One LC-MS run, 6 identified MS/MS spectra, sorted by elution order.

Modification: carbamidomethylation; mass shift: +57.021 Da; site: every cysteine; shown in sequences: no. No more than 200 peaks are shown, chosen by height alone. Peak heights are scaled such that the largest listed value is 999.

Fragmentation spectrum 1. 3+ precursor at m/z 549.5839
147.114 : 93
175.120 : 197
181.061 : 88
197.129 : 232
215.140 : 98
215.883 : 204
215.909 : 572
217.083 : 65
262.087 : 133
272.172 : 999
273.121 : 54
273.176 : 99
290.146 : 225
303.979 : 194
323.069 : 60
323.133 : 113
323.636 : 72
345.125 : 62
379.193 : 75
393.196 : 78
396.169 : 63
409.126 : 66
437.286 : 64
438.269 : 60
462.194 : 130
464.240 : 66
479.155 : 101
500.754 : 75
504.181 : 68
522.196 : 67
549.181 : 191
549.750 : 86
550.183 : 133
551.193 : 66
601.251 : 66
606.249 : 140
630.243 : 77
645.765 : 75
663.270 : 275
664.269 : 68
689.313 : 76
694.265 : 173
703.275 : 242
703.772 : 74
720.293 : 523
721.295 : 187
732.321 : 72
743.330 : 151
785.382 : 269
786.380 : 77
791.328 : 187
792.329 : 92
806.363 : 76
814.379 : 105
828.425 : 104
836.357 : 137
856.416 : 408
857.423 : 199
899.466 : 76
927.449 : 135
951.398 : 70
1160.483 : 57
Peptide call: LAERDEAAAGGGSGDDR
Reliability: confident, 99%
Monoisotopic mass: 1645.7292 Da
Protein match: Microtubule-associated protein 1S (MAP1S, A6QQ70)
Protein's organism: Bos taurus
Matched peaks: y1 = 175.120 | y2 = 290.146 | y4 = 462.194 | y6 = 606.249 | y7 = 663.270 | y8 = 720.293 | y9 = 791.328 | y9++ = 396.169 | b7 = 785.382 | b7++ = 393.196 | b8 = 856.416 | b9 = 927.449 | y2-NH3 = 273.121 | y7-H2O++ = 323.133 | a8 = 828.425 | a9 = 899.466 | y7-H2O++ isotope = 323.636 | y7 isotope = 664.269 | y8 isotope = 721.295 | b7 isotope = 786.380 | y9 isotope = 792.329 | b8 isotope = 857.423

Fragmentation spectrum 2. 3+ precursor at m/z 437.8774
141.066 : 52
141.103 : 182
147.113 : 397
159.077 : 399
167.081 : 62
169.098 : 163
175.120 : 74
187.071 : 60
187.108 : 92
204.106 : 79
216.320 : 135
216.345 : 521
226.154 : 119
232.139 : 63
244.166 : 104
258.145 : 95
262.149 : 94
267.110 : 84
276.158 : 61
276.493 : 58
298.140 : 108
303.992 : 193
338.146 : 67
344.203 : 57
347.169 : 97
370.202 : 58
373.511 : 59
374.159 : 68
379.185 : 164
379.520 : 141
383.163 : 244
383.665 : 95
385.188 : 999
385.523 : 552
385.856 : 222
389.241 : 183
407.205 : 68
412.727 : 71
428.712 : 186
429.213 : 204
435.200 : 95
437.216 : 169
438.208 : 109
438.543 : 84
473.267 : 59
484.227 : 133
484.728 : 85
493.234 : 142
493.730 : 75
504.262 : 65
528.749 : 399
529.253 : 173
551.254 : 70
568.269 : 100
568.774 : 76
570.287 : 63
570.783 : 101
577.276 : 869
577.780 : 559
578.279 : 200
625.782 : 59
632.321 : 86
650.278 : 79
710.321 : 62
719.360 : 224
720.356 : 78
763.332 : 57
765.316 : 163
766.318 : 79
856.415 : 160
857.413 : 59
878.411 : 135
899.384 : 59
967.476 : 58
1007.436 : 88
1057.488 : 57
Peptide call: ASPAEHSQDLEK
Reliability: confident, 99%
Monoisotopic mass: 1310.6103 Da
Protein match: Zinc finger CCCH-type containing, antiviral 1 like (ZC3HAV1L, A0A3Q1M007)
Protein's organism: Bos taurus
Matched peaks: y1 = 147.113 | y2 = 276.158 | y3 = 389.241 | y4 = 504.262 | y5 = 632.321 | y6 = 719.360 | y7 = 856.415 | y7++ = 428.712 | y8++ = 493.234 | y9++ = 528.749 | y10++ = 577.276 | y10+++ = 385.188 | b2 = 159.077 | y2-H2O = 258.145 | y8-H2O++ = 484.227 | y10-H2O++ = 568.269 | b2-H2O = 141.066 | PAE internal = 298.140 | AEH internal = 338.146 | PAEH internal = 435.200 | y10+++ isotope = 385.523 | y10+++ 2nd isotope = 385.856 | y7++ isotope = 429.213 | y8-H2O++ isotope = 484.728 | y9++ isotope = 529.253 | y10-H2O++ isotope = 568.774 | y10++ isotope = 577.780 | y10++ 2nd isotope = 578.279 | y7 isotope = 857.413

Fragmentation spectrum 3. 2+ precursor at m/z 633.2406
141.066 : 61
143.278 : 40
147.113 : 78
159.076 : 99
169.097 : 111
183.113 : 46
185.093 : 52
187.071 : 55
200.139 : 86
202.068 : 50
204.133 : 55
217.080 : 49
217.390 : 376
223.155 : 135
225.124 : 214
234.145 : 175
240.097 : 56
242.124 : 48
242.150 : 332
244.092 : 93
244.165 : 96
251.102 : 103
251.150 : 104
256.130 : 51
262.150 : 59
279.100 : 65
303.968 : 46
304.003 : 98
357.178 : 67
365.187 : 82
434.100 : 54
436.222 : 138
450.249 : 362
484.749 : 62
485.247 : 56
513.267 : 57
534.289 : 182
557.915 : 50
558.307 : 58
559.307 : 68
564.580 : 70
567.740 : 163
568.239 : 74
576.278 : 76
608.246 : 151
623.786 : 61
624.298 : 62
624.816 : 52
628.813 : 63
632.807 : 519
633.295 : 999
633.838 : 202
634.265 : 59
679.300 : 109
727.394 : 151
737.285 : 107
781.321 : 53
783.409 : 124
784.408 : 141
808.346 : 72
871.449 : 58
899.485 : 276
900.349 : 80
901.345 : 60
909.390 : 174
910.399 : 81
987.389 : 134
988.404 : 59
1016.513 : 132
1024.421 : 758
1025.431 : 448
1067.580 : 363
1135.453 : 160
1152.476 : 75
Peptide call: YDSYEACDSR
Reliability: fairly confident, 90%
Monoisotopic mass: 1264.4666 Da
Protein match: A-kinase anchoring protein 8 like (AKAP8L, F1MMW4)
Protein's organism: Bos taurus
Matched peaks: y2 = 262.150 | y5 = 608.246 | y6 = 737.285 | y7 = 900.349 | y8 = 987.389 | b2 = 279.100 | a2 = 251.102 | y7 isotope = 901.345

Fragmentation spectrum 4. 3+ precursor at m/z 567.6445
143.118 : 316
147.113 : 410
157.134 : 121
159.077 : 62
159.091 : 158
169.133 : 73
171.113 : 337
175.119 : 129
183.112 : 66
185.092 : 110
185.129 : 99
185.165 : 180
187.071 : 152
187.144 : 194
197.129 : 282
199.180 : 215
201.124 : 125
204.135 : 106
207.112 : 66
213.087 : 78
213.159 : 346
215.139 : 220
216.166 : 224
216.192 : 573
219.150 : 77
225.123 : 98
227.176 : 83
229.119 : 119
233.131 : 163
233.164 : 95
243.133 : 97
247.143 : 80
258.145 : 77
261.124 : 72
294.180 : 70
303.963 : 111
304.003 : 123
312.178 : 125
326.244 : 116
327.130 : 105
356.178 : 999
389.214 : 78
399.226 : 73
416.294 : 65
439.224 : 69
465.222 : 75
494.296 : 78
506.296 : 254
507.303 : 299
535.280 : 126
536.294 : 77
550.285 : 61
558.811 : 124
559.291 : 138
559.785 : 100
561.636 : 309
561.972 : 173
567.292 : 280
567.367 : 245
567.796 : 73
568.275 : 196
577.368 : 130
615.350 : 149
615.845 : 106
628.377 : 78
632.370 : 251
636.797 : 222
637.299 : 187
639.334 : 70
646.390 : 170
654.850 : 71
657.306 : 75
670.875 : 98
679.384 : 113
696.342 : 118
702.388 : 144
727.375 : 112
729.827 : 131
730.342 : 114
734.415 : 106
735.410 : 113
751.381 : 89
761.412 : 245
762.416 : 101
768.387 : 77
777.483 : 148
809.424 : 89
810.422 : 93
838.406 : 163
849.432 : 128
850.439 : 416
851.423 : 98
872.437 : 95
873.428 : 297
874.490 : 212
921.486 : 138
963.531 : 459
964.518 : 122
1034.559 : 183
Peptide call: QSQQLELLESELRK
Reliability: confident, 99%
Monoisotopic mass: 1699.9105 Da
Protein match: Plexin-C1 (PLXNC1, A0A3Q1LTZ7)
Protein's organism: Bos taurus
Matched peaks: y1 = 147.113 | y3 = 416.294 | y5 = 632.370 | y6 = 761.412 | y7 = 874.490 | y8++ = 494.296 | y9++ = 558.811 | y10++ = 615.350 | y11++ = 679.384 | y11-NH3++ = 670.875 | y12-H2O++ = 734.415 | b3-NH3 = 327.130 | b6-H2O = 696.342 | b7-H2O = 809.424 | p-H2O+++ = 561.636 | p-H2O+++ isotope = 561.972 | y6 isotope = 762.416 | b7-H2O isotope = 810.422

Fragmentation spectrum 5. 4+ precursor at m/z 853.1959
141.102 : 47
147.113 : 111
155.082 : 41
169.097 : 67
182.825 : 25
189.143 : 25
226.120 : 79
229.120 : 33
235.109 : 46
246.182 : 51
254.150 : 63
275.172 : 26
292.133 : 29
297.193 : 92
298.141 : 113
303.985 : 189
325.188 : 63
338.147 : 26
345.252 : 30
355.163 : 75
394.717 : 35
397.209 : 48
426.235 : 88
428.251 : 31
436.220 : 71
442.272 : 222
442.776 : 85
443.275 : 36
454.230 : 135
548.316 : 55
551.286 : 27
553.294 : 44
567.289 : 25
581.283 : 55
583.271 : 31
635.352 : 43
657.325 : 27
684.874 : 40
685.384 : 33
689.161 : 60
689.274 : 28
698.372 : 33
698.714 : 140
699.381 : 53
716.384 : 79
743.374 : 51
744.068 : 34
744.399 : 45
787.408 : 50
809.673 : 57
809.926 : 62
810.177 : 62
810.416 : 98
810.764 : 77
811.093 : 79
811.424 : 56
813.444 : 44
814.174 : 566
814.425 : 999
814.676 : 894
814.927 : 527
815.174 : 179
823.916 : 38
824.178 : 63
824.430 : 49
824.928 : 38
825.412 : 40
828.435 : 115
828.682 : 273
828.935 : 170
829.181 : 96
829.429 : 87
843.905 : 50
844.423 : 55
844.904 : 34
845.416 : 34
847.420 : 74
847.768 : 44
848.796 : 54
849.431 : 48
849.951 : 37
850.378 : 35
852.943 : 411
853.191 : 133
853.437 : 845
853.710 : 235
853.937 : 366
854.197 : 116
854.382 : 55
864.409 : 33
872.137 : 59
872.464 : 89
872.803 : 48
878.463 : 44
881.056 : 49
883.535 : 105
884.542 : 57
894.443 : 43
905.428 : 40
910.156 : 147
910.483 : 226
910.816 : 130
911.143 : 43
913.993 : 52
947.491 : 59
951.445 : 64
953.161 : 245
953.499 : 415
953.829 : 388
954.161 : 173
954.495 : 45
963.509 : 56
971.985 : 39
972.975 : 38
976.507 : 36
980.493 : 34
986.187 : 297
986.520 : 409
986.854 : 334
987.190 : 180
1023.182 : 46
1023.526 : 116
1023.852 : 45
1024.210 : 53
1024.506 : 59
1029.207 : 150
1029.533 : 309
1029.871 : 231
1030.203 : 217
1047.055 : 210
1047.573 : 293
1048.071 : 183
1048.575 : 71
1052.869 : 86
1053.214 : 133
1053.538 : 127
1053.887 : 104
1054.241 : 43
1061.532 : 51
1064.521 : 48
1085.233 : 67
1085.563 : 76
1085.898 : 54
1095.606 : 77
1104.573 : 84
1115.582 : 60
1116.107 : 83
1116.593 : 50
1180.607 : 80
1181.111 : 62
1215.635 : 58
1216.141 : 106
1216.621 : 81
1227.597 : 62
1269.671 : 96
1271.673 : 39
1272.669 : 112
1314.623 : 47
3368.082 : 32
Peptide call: VGPAEVENALAEHPAVAESAVVSSPDPVRGEVVK
Reliability: confident, 99%
Monoisotopic mass: 3408.7525 Da
Protein match: Acyl-coenzyme A synthetase ACSM1, mitochondrial (ACSM1, Q9BEA2)
Protein's organism: Bos taurus
Matched peaks: y1 = 147.113 | y2 = 246.182 | y3 = 345.252 | y8 = 883.535 | y8++ = 442.272 | y10 = 1095.606 | y10++ = 548.316 | y12 = 1269.671 | y12++ = 635.352 | y13++ = 684.874 | y16++ = 813.444 | y21++ = 1047.055 | y21+++ = 698.372 | y22++ = 1115.582 | y22+++ = 744.068 | y24++ = 1215.635 | y24+++ = 810.764 | y26+++ = 872.137 | y27+++ = 910.156 | y28+++ = 953.161 | y29+++ = 986.187 | y30+++ = 1029.207 | y31+++ = 1052.869 | y32+++ = 1085.233 | y32++++ = 814.174 | b3 = 254.150 | b4 = 325.188 | b5 = 454.230 | b6 = 553.294 | b10 = 980.493 | b12 = 1180.607 | b15++ = 743.374 | b17++ = 828.435 | b20++ = 971.985 | b5-H2O = 436.220 | b9-NH3 = 850.378 | a4 = 297.193 | a5 = 426.235 | p++++ = 853.191 | GPA internal = 226.120 | PAE internal = 298.141 | AEH internal = 338.147 | GPAE internal = 355.163 | PAEV internal = 397.209 | y8++ isotope = 442.776 | y8++ 2nd isotope = 443.275 | y22+++ isotope = 744.399 | y24+++ isotope = 811.093 | y24+++ 2nd isotope = 811.424 | y32++++ isotope = 814.425 | y32++++ 2nd isotope = 814.676 | y32++++ 3rd isotope = 814.927 | b17++ isotope = 828.935 | y26+++ isotope = 872.464 | y26+++ 2nd isotope = 872.803 | y8 isotope = 884.542 | y27+++ isotope = 910.483 | y27+++ 2nd isotope = 910.816 | y27+++ 3rd isotope = 911.143 | y28+++ isotope = 953.499 | y28+++ 2nd isotope = 953.829 | y28+++ 3rd isotope = 954.161 | y29+++ isotope = 986.520 | y29+++ 2nd isotope = 986.854 | y29+++ 3rd isotope = 987.190 | y30+++ isotope = 1029.533 | y30+++ 2nd isotope = 1029.871 | y30+++ 3rd isotope = 1030.203 | y32+++ isotope = 1085.563 | y32+++ 2nd isotope = 1085.898 | y24++ isotope = 1216.141

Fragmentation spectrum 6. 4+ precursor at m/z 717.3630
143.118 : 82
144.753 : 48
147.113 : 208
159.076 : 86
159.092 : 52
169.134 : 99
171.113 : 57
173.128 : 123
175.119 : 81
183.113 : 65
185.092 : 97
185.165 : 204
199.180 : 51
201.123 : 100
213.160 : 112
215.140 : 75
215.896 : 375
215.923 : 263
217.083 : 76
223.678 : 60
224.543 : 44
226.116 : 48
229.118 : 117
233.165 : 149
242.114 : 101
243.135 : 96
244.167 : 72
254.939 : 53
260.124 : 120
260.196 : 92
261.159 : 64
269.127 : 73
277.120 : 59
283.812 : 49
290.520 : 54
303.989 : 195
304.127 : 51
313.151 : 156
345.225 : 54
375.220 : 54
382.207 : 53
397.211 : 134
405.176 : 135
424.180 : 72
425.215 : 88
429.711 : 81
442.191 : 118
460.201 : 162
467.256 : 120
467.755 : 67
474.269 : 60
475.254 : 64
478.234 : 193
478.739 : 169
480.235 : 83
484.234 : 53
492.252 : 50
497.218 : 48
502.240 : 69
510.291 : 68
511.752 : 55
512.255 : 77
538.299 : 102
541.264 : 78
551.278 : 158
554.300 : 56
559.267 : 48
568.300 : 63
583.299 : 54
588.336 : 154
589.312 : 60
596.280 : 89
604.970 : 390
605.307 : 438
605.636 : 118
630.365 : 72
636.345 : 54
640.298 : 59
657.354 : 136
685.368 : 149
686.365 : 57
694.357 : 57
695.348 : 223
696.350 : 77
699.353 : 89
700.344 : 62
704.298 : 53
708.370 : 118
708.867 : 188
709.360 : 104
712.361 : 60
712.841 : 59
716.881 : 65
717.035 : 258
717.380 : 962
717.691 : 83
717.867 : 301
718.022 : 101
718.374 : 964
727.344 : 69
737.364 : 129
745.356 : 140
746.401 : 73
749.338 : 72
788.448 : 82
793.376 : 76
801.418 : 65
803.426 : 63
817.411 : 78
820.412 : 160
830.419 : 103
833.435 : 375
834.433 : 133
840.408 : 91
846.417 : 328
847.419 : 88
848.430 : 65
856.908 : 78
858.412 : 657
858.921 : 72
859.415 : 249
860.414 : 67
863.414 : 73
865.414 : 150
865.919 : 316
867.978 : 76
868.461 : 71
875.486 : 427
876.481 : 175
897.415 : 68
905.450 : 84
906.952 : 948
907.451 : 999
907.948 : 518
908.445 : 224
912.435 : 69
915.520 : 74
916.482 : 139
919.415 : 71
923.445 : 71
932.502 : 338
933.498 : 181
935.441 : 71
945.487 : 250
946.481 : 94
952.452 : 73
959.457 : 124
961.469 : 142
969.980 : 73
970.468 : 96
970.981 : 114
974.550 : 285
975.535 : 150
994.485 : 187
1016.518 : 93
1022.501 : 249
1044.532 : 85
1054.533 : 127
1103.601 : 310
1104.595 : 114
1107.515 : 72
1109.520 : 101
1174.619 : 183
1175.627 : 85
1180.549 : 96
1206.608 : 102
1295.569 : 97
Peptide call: NSASHVVYPVPGNLEEEEWVRPVMK
Reliability: fairly confident, 90%
Monoisotopic mass: 2865.4120 Da
Protein match: SWI/SNF related, matrix associated, actin dependent regulator of chromatin subfamily c member 2 (SMARCC2, F1N4N6)
Protein's organism: Bos taurus
Matched peaks: y1 = 147.113 | y7 = 915.520 | y15++ = 906.952 | y15+++ = 604.970 | b6 = 596.280 | b7 = 695.348 | b8 = 858.412 | b8++ = 429.711 | b9++ = 478.234 | b10 = 1054.533 | b8-H2O = 840.408 | a8 = 830.419 | PGN internal = 269.127 | PGNL internal = 382.207 | PGNLEE internal = 640.298 | imm W = 159.092 | b9++ isotope = 478.739 | y15+++ isotope = 605.307 | y15+++ 2nd isotope = 605.636 | b7 isotope = 696.350 | b8 isotope = 859.415 | b8 2nd isotope = 860.414 | y15++ isotope = 907.451 | y15++ 2nd isotope = 907.948 | y15++ 3rd isotope = 908.445

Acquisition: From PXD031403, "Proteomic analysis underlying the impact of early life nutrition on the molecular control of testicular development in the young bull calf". Taxon: Bos taurus. Holstein bull calves were fed a high or moderate plane of nutrition for the first 12 weeks of life. Testes parenchyma proteomes were compared to see how early life nutrition affects testicular development. Recorded for this sample: material: testes parenchyma. Enzyme: trypsin. Fragmentation was carried out by HCD, with Q Exactive as the instrument.